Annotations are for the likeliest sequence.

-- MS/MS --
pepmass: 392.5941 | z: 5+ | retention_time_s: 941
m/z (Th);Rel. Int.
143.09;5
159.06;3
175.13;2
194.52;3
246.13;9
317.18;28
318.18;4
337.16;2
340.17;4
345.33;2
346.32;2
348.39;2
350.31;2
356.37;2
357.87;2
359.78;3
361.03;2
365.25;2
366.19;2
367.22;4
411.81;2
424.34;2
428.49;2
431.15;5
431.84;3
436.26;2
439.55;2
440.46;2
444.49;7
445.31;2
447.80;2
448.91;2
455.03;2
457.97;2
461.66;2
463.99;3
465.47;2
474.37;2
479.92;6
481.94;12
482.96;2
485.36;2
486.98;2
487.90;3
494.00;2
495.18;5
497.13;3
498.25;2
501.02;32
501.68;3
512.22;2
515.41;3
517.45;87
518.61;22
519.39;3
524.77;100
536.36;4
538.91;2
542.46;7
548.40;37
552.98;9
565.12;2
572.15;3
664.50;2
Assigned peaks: y1 (175.13), y2 (246.13), y3 (317.18), y16³⁺ (517.45), b16³⁺ (524.77), b17³⁺ (548.40), b15³⁺ or y10²⁺ (501.02)
Shortlist:
#1 ANSHDAHGAPLGKDEAAAAR | 98%
Modified residues: none
Elemental formula: C80H127N29O29
Precursor mass error: -0.7 ppm
Matched intensity: 61%
Bond coverage: 5 of 19
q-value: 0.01
Observed mass: 1957.934 Da
Stretches of unproven order: A1-H4, D5-A16

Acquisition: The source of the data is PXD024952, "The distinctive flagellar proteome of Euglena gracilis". Sample species: Euglena gracilis. Experimental condition: strain: Z1; medium: Hutner's medium; material: flagellar fraction. Digestion enzyme: trypsin. Spectra from LTQ Orbitrap Velos, fragmentation method CID. Fragment masses are of low resolution, good to about 0.5 m/z.